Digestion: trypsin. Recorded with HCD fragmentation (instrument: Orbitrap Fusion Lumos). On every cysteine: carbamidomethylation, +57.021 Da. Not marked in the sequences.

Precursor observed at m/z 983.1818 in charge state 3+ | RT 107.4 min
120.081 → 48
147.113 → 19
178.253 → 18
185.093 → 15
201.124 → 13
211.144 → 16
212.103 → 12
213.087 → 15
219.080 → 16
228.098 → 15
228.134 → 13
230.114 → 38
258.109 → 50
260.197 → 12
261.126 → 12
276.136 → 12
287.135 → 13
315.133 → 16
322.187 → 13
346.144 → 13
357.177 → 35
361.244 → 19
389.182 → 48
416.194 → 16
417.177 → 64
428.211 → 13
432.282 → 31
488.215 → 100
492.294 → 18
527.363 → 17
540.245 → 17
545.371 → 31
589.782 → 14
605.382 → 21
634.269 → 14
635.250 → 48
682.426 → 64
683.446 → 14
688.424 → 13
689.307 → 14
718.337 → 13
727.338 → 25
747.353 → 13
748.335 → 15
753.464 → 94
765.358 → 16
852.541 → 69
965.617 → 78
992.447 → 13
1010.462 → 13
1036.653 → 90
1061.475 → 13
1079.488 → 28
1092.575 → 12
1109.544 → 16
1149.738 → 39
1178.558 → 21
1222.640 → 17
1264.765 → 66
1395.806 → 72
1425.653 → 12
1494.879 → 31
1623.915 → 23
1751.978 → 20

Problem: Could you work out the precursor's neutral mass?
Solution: The m/z less the proton mass (1.00728), all multiplied by 3, is 2946.524 Da.

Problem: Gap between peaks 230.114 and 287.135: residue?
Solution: The gap comes to 57.021. The residue that fits is glycine (G), residue mass 57.021.

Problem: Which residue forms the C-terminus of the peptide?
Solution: Lysine (K)

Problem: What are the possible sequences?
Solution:
* QTGFAM(ox)LSSASVQEVMDLALVAHLATLK (0.99)

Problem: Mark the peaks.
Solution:
imm F: 120.08
y1: 147.11
int(LS): 201.12
b2-H2O: 212.10
b2-NH3: 213.09
int(AM(ox)): 219.08
int(VQ): 228.13
b2: 230.11
int(QE): 258.11
y2: 260.20
int(M(ox)L): 261.13
int(GFA): 276.14
b3: 287.14
int(AHL): 322.19
int(VMD): 346.14
int(VQE): 357.18
y3: 361.24
b4-H2O: 416.19
b4-NH3: 417.18
y4: 432.28
b5-NH3: 488.22
y5: 545.37
b6-H2O: 634.27
b6-NH3: 635.25
y6: 682.43
b7-H2O: 747.35
b7-NH3: 748.34
y7: 753.46
b7: 765.36
y9: 965.62
b10-H2O: 992.45
b10: 1010.46
y10: 1036.65
b11-H2O: 1079.49
y11: 1149.74
b12-H2O: 1178.56
y12: 1264.77
y13: 1395.81
y14: 1494.88
y15: 1623.92
y16: 1751.98

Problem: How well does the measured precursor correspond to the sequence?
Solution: That is an error of +1.4 ppm, since the calculated m/z is 983.1804.

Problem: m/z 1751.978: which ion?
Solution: The ion y16 accounts for m/z 1751.978: the last 16 residues (QEVMDLALVAHLATLK), charge 1+.

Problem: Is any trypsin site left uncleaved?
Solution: The peptide contains none.